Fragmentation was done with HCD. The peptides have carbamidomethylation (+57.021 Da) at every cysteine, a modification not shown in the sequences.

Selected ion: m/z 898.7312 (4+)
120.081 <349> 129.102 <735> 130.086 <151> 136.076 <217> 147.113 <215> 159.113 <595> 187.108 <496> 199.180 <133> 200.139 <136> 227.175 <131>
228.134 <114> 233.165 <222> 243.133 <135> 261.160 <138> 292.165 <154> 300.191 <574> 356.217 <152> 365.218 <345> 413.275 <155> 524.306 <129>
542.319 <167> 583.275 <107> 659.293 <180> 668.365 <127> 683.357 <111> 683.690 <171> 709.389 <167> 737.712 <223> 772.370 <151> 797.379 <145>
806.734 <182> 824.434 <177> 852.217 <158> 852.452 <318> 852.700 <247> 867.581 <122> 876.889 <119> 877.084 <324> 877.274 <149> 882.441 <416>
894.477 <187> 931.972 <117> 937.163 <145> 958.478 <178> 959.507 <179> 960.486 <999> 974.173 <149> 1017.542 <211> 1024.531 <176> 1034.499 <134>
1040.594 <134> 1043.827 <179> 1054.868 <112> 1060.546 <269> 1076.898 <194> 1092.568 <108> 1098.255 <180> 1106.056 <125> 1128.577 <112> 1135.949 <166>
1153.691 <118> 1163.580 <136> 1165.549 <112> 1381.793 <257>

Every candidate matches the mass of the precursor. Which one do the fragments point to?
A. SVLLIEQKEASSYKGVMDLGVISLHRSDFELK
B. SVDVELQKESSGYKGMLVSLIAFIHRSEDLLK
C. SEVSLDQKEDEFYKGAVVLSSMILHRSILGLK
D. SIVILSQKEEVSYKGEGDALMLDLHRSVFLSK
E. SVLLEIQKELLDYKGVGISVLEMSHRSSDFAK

E, that is, SVLLEIQKELLDYKGVGISVLEMSHRSSDFAK.

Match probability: 99%
Ions assigned: y18++ = 960.486, y1-H2O = 129.102, a2 = 159.113, b3 = 300.191, b2 = 187.108, y16++ = 882.441, immonium F = 120.081, y3 = 365.218, y28+++ = 1060.546, b12 = 1381.793, y20+++ = 737.712, immonium Y = 136.076, y1 = 147.113, y27+++ = 1017.542, precursor-NH3++++ = 894.477, y29+++ = 1098.255, y19++ = 1024.531, y19+++ isotope = 683.690, b5 = 542.319, y30+++ = 1135.949, b4 = 413.275, int YK = 292.165, int LLE = 356.217, y1-NH3 = 130.086, y14++ = 797.379, y25+++ = 937.163, y21++ = 1163.580, y2-H2O = 200.139, int LE = 243.133, y9 = 1034.499, b9 = 1040.594, int LL-CO = 199.180, int LL = 227.175, b5-H2O = 524.306, y20++ = 1106.056, b10 = 1153.691, y17++ = 931.972, y10 = 1165.549, y19+++ = 683.357, y10++ = 583.275